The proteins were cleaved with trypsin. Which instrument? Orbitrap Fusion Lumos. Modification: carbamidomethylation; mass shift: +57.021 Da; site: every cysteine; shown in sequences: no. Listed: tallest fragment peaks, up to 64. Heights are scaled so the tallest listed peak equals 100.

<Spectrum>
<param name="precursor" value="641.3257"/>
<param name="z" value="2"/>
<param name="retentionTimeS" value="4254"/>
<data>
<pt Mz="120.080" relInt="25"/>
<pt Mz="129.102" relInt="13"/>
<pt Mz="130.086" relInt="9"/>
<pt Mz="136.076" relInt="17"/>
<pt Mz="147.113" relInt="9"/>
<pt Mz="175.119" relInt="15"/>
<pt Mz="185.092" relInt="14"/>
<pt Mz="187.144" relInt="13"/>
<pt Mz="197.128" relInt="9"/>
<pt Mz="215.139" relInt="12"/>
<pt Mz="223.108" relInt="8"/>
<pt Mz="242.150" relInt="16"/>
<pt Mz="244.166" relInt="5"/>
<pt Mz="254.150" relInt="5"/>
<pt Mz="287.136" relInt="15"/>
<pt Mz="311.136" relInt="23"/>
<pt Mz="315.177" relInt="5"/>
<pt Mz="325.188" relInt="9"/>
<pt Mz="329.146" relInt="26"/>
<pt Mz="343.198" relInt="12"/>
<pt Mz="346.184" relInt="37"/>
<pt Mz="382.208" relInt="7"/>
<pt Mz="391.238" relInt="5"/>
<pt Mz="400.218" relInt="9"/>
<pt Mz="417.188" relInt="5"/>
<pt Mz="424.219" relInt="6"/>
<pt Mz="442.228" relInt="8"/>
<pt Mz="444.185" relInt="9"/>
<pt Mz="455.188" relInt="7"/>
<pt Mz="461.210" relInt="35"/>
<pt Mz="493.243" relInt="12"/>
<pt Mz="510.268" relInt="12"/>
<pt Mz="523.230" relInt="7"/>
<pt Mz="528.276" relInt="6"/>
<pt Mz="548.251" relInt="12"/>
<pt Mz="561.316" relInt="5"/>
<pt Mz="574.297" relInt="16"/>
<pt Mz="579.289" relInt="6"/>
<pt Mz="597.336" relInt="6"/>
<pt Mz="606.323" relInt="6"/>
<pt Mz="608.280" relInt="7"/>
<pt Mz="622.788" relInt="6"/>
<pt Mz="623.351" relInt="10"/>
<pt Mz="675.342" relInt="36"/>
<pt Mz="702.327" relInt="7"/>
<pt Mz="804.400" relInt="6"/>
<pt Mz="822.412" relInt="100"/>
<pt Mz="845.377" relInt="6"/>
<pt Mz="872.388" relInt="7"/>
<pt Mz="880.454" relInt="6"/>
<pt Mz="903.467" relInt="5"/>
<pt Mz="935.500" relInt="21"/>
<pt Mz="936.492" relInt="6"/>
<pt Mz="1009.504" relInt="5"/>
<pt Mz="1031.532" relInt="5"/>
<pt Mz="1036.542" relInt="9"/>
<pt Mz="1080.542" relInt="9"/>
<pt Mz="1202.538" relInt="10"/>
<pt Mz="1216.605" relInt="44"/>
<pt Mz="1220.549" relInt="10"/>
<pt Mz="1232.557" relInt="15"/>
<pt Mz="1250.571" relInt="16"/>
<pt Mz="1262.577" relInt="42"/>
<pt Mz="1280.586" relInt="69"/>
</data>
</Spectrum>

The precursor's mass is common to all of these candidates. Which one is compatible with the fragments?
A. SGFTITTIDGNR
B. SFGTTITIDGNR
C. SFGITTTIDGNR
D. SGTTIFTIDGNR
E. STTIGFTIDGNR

Result: D, SGTTIFTIDGNR.

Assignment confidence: 0.99
Fragment ions: 175.119 y1 | 346.184 y3 | 461.210 y4 | 574.297 y5 | 675.342 y6 | 822.412 y7 | 935.500 y8 | 1036.542 y9 | 444.185 y4-NH3 | 804.400 y7-H2O | 329.146 b4-H2O | 442.228 b5-H2O | 120.080 imm F
Probable co-eluting peptide: TTAENEFVMLK/2 at m/z 641.82, with 147.113 y1 | 391.238 y3 | 880.454 y7 | 1009.504 y8 | 1080.542 y9